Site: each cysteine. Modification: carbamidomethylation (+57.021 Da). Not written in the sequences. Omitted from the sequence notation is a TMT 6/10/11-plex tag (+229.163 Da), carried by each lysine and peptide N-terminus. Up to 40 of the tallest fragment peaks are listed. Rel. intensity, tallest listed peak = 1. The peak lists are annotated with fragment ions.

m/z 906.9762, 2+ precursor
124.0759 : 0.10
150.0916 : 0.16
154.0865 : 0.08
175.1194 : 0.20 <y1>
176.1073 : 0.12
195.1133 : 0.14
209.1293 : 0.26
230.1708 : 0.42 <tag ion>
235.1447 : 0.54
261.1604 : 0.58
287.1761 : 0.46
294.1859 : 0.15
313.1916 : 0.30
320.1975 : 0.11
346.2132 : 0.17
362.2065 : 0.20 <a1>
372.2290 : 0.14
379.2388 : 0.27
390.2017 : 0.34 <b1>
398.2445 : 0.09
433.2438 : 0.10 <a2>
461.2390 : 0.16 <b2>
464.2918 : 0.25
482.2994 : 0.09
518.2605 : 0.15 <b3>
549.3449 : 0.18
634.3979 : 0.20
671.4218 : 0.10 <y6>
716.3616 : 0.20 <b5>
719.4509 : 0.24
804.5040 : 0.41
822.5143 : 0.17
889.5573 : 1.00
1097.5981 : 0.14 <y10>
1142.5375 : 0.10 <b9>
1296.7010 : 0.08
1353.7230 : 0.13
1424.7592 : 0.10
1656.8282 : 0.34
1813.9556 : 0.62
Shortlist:
* CAGPTPEAELQALAR, 90%
Theoretical neutral mass: 1811.9403 Da; Mass error: -1.3 ppm; Intensity explained: 22%; Bond coverage: 6 of 14; Protein: Ribosome biogenesis regulatory protein homolog (RRS1, Q15050); Protein positions: 52-66; Species: Homo sapiens; Measured neutral mass: 1811.938 Da; Order not fixed by the main ion series: P4-T5, P6-E9, L10-A14

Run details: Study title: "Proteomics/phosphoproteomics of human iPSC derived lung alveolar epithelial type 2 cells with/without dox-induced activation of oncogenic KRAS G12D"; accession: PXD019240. Sample: Homo sapiens. The protein sample was treated with trypsin for digestion. The experiment used Q Exactive HF-X as its mass spectrometer. Peaks come from MaxQuant's processed lists, in which most multiply charged fragments are given as 1+.